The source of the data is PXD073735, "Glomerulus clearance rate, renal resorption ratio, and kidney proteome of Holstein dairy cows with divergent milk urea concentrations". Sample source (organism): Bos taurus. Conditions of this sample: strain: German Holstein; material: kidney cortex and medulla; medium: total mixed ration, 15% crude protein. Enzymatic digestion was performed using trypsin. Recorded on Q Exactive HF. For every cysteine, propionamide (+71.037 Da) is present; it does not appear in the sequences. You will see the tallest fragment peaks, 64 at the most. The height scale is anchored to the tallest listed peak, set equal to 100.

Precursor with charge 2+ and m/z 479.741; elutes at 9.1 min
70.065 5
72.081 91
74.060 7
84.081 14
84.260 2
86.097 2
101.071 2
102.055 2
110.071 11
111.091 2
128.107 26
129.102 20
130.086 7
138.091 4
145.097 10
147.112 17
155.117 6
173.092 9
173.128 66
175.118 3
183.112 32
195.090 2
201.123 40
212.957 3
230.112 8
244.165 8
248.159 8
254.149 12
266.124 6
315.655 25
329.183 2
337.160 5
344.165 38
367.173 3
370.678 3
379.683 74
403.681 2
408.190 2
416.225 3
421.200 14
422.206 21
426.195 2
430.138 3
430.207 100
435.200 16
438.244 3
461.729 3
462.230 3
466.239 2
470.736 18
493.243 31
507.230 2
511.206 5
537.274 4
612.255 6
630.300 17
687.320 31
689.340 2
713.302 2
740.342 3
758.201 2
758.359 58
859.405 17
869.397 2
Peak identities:
147.112 → y(1)
248.159 → y(2)
422.206 → y(3)
493.243 → y(4)
630.300 → y(5)
315.655 → y(5)++
687.320 → y(6)
344.165 → y(6)++
758.359 → y(7)
379.683 → y(7)++
859.405 → y(8)
430.207 → y(8)++
201.123 → b(2)
329.183 → b(4)
466.239 → b(5)
537.274 → b(6)
129.102 → y(1)-H2O
130.086 → y(1)-NH3
740.342 → y(7)-H2O
370.678 → y(7)-H2O++
421.200 → y(8)-H2O++
183.112 → b(2)-H2O
254.149 → b(3)-H2O
173.128 → a(2)
244.165 → a(3)
438.244 → a(5)
470.736 → p-H2O++
145.097 → int. TA-CO
173.092 → int. TA
230.112 → int. TAG
266.124 → int. AGH
337.160 → int. AGHA
367.173 → int. TAGH
72.081 → imm(V)
74.060 → imm(T)
84.081 → imm(K-NH3)
110.071 → imm(H)
Assignment: VTAGHACTK
Est. probability: 0.99
Formula: C39H67N13O13S; Bond coverage: 8 of 8; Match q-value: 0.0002; From protein: Fructose-bisphosphate aldolase B (ALDOB, Q3T0S5); Taxon: Bos taurus; Measured neutral mass: 957.467 Da; Peptide ends: one end was not made by the enzyme; Order not fixed by the main ion series: none